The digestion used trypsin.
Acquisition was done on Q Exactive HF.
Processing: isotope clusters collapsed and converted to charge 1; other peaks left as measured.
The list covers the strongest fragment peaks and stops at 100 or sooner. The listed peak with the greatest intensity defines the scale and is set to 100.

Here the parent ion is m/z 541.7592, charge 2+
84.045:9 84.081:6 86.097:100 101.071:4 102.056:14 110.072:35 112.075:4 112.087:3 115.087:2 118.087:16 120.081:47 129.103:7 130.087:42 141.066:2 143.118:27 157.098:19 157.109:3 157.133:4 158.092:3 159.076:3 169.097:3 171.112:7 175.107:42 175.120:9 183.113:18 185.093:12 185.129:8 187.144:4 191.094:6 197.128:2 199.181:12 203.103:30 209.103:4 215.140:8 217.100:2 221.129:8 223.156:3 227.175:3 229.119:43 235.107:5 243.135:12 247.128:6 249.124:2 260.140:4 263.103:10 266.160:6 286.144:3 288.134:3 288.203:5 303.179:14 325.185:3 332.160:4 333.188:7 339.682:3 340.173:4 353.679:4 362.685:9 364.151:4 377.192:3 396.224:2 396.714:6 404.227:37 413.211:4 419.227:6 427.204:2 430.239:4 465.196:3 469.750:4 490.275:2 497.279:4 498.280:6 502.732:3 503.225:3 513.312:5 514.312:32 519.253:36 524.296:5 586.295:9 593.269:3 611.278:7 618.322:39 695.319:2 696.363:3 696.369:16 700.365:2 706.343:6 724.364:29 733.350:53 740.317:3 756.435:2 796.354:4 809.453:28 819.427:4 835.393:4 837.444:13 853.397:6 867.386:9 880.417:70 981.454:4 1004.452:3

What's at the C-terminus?
R (arginine).

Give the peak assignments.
[(112.09, "R-NH3 immonium"), (120.08, "F immonium"), (157.11, "y1-H2O"), (158.09, "y1-NH3"), (175.11, "a2"), (175.12, "y1"), (185.09, "b2-H2O"), (203.10, "b2"), (332.16, "b3-H2O"), (333.19, "y3"), (364.15, "internal TFD"), (404.23, "y4"), (465.20, "b4"), (519.25, "y5"), (618.32, "y6"), (733.35, "y7"), (880.42, "y8")]

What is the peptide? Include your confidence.
1. TTFDVDAASR (99%)

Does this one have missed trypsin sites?
None were missed.

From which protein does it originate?
Peptidase propeptide and YPEB domain protein (SRIMR7_08755, A0ABY3YWB7), residues 143 to 152.

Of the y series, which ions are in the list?
y1, y3, y4, y5, y6, y7 and y8.